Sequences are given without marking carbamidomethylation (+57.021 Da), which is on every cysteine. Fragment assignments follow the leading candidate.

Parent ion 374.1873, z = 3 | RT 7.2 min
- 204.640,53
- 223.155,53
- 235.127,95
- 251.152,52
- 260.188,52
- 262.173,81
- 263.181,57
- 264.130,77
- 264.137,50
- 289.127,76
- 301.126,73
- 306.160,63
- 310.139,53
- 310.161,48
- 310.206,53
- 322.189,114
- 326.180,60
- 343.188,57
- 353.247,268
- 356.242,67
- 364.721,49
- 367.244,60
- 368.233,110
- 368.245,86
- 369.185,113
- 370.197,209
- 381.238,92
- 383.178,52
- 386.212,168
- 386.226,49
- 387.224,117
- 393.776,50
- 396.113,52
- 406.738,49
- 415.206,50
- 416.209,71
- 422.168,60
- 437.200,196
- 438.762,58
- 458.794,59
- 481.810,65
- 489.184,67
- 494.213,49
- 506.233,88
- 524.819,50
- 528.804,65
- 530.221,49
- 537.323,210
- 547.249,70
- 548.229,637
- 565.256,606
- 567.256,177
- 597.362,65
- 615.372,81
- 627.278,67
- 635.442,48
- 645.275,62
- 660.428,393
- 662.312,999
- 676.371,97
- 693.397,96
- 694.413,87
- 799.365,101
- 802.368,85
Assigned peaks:
ion	m/z
y(5)	662.312
y(4)-NH3	548.229
y(4)	565.256
y(3)	437.200
b(3)	322.189
y(6)	799.365
y(4)-H2O	547.249
y(2)	306.160
Likeliest peptide: AHIHPQMMR (prob. 0.95)
Modified residues: none; Calculated mass: 1119.5430 Da; Precursor mass error: -2.6 ppm; Explained intensity: 37%; Measured neutral mass: 1119.540 Da

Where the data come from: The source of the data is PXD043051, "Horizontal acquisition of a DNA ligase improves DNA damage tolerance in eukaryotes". The biological source of the sample is Adineta vaga. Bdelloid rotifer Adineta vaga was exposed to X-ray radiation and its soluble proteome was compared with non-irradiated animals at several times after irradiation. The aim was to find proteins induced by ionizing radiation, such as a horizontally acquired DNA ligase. Conditions of this sample: material: whole animal soluble protein extract. Proteolysis was carried out with trypsin. Mass spectrometer used: timsTOF Pro.